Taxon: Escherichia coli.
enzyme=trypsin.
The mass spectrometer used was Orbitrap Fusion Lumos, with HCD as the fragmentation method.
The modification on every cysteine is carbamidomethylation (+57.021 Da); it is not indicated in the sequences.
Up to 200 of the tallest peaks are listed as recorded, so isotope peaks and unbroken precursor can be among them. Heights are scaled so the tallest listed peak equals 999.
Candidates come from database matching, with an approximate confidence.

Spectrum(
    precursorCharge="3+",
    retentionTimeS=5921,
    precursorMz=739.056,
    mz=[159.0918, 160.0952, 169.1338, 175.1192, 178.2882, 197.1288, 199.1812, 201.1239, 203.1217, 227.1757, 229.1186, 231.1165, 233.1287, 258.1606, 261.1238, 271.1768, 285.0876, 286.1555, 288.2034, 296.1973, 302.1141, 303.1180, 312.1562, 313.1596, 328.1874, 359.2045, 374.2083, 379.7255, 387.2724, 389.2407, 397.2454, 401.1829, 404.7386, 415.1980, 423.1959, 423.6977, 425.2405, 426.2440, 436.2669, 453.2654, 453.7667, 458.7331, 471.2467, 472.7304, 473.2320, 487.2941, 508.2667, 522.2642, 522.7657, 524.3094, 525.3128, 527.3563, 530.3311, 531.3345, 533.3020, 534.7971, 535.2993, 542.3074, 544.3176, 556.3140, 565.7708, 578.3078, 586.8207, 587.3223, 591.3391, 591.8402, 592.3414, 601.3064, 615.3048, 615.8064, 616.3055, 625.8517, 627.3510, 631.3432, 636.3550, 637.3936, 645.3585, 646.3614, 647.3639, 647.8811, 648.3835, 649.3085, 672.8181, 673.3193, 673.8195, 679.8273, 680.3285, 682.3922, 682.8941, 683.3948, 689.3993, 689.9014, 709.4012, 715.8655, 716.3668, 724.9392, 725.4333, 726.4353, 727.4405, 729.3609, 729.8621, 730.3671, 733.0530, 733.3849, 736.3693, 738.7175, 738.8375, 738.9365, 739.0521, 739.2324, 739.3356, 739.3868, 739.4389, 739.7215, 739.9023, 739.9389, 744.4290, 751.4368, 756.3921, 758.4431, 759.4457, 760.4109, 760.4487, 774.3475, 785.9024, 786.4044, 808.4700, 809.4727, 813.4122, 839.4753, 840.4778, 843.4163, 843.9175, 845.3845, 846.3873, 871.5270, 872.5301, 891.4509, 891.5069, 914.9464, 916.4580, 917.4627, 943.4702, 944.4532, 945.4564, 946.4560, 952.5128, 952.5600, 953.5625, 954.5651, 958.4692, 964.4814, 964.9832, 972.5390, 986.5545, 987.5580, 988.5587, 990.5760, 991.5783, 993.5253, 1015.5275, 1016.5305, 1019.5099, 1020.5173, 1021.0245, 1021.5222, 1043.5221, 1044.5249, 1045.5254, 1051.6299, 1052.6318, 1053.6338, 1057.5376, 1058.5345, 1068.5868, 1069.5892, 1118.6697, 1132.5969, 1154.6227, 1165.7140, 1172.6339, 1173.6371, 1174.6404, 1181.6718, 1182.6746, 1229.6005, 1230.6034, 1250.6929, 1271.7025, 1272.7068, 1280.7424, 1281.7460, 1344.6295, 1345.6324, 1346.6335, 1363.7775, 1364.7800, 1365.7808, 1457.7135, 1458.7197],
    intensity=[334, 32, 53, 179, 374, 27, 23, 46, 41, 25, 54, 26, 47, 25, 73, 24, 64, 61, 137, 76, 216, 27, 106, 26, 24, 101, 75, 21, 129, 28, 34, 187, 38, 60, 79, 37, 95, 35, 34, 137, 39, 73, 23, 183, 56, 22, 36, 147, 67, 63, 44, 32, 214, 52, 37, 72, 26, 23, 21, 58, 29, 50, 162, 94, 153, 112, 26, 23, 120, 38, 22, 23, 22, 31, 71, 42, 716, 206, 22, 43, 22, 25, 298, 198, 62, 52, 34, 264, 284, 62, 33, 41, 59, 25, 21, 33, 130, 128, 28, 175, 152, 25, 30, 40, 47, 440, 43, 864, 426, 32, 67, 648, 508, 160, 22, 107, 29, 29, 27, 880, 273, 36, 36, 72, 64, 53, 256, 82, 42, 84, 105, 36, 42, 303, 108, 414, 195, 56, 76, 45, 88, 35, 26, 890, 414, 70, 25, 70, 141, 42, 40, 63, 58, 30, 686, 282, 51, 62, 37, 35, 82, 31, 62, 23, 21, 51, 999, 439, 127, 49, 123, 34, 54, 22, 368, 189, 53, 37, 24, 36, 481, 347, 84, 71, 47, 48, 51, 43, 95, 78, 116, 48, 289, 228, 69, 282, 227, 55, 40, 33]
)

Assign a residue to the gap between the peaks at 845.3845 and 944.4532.
The spacing of 99.0687 matches valine (V), whose residue mass is 99.0684.

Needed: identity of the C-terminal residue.
Residue: arginine (R).

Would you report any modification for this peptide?
Yes, list methylation on E15.

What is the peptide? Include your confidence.
#1 MVEREEAVVWDILDE(me)VIR	0.90

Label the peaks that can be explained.
y1: 175.1192
y2: 288.2034
y3: 387.2724
y4: 530.3311
y5: 645.3585
y6: 758.4431
y6^2: 379.7255
y7: 871.5270
y7^2: 436.2669
y8: 986.5545
y9: 1172.6339
y9^2: 586.8207
y10: 1271.7025
y10^2: 636.3550
b2: 231.1165
b6: 774.3475
b7: 845.3845
b7^2: 423.1959
b8: 944.4532
b8^2: 472.7304
b9: 1043.5221
b9^2: 522.2642
b10: 1229.6005
b10^2: 615.3048
b11: 1344.6295
b11^2: 672.8181
b12: 1457.7135
b12^2: 729.3609
b13^2: 785.9024
b14^2: 843.4163
b15^2: 914.9464
b16^2: 964.4814
y2-17: 271.1768
y5-18: 627.3510
y9-18: 1154.6227
y9-17^2: 578.3078
a2: 203.1217
a8: 916.4580
a9: 1015.5275
precursor-18^3: 733.0530
precursor^3: 739.0521
IL-28 internal: 199.1812
VE-28 internal: 201.1239
IL internal: 227.1757
VE internal: 229.1186
VW-28 internal: 258.1606
VW internal: 286.1555
WD internal: 302.1141
VWD internal: 401.1829
ERE internal: 415.1980
LDE(me)V internal: 471.2467
immonium W: 159.0918
immonium W 13C: 160.0952
WD internal 13C: 303.1180
b7^2 13C: 423.6977
b8^2 13C: 473.2320
b9^2 13C: 522.7657
y4 13C: 531.3345
y9^2 13C: 587.3223
b10^2 13C: 615.8064
b10^2 13C2: 616.3055
y5 13C: 646.3614
y5 13C2: 647.3639
b11^2 13C: 673.3193
b11^2 13C2: 673.8195
b12^2 13C: 729.8621
b12^2 13C2: 730.3671
precursor-18^3 13C: 733.3849
precursor^3 13C: 739.3868
precursor^3 13C2: 739.7215
y6 13C: 759.4457
y6 13C2: 760.4487
b13^2 13C: 786.4044
b14^2 13C: 843.9175
b7 13C: 846.3873
y7 13C: 872.5301
a8 13C: 917.4627
b8 13C: 945.4564
b8 13C2: 946.4560
b16^2 13C: 964.9832
y8 13C: 987.5580
y8 13C2: 988.5587
a9 13C: 1016.5305
b9 13C: 1044.5249
b9 13C2: 1045.5254
y9 13C: 1173.6371
y9 13C2: 1174.6404
b10 13C: 1230.6034
y10 13C: 1272.7068
b11 13C: 1345.6324
b11 13C2: 1346.6335
b12 13C: 1458.7197